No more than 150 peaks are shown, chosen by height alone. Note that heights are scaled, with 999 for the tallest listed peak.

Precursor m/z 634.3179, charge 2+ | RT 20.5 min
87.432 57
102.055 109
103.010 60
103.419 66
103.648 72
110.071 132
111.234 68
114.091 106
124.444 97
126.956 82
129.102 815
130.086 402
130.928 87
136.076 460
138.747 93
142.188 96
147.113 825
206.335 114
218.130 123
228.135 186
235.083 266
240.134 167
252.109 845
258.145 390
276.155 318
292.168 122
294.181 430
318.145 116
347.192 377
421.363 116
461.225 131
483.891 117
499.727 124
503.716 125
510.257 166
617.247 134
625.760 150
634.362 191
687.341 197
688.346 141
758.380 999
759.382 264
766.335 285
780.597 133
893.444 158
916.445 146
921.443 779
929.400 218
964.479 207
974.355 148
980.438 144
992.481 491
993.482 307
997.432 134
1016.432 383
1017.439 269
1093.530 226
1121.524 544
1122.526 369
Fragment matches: 147.11: y1 +K | 276.16: y2 +E | 347.19: y3 +A | 510.26: y4 +Y | 687.34: b6 | 758.38: b7 +A | 921.44: b8 +Y | 461.23: b8^2+ | 992.48: b9 +A | 1121.52: b10 +E | 129.10: y1-H2O | 130.09: y1-NH3 | 258.15: y2-H2O | 893.44: a8 | 964.48: a9 | 1093.53: a10 | 102.06: E immonium | 136.08: Y immonium | 688.35: b6 isotope | 759.38: b7 isotope | 993.48: b9 isotope | 1122.53: b10 isotope
Proposed peptide: SRQDSIAYAEK
Confidence: 0.99
Competing matches: none close
PTMs: none
Elemental formula: C53H86N16O20
Precursor mass error: +0.6 ppm
Intensity explained: 58%
Bond coverage: 5 of 10
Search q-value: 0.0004
Observed mass: 1266.621 Da
Order not shown by the fragments: S1-I6

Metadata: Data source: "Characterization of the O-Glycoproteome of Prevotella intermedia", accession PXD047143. The sample material stems from Prevotella intermedia ATCC 25611 = DSM 20706. Recorded for this sample: strain: ATCC 25611. enzyme=trypsin. For these measurements the instrument was Orbitrap Fusion Lumos.